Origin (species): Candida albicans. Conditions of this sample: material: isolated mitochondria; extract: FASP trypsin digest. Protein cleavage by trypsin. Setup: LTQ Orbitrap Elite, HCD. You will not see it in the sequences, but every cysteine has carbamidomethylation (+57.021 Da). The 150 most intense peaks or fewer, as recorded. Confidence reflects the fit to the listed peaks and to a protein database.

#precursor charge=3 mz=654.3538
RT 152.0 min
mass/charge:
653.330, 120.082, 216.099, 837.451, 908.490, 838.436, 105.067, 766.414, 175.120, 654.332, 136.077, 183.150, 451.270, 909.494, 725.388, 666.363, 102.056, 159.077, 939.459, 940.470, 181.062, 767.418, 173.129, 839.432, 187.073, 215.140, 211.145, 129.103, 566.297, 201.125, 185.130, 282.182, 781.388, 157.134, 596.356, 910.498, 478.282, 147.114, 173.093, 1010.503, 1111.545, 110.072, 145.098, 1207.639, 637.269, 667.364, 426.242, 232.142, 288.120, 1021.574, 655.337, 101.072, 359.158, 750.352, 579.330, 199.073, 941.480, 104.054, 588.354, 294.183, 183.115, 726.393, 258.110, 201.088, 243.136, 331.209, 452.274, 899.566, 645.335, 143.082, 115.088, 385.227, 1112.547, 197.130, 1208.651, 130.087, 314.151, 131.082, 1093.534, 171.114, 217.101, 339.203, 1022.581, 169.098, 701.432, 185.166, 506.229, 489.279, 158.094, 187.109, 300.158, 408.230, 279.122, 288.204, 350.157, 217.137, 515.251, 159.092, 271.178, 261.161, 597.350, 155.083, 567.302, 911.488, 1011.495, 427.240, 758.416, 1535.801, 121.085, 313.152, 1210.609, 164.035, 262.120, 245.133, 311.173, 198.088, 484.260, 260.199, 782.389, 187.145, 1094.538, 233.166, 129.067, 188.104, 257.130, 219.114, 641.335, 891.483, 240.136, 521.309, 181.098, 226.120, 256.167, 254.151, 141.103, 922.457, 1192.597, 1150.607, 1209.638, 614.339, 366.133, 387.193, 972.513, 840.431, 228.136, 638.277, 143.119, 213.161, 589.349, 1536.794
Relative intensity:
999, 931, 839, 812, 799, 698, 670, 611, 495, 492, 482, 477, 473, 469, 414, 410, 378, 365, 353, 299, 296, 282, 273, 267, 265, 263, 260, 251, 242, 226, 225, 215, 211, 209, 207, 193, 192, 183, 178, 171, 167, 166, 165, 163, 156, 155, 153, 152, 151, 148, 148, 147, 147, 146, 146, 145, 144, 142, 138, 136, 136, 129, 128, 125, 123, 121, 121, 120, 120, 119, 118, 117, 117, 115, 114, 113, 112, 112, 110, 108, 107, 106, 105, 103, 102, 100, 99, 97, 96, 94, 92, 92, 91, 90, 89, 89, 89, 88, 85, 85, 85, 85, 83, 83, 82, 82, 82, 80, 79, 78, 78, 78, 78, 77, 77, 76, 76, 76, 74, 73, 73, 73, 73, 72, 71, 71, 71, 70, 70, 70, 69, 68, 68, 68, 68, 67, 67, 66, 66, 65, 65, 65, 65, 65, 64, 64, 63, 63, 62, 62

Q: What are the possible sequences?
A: SQPIAGSLGEIAALSDYIR
Confidence in the match: very high, 99%

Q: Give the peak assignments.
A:
ion	m/z
immonium Q	101.072
immonium E	102.056
immonium Y	136.077
y1-17	158.094
y1	175.120
a2	188.104
b2-18	198.088
b2-17	199.073
b2	216.099
b2 13C	217.101
internal-IAA	256.167
y2-17	271.178
internal-PIA	282.182
y2	288.204
internal-LGE	300.158
b3	313.152
internal-QPI	339.203
internal-SDY	366.133
b4-18	408.230
b4	426.242
y3	451.270
y3 13C	452.274
y4	566.297
y4 13C	567.302
b7	641.335
y6	766.414
y6 13C	767.418
y7	837.451
y8	908.490
y8 13C	909.494
y8 13C2	910.498
y9	1021.574
y9 13C	1022.581
y10	1150.607
y11	1207.639
y11 13C	1208.651

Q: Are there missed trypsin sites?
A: No site was missed.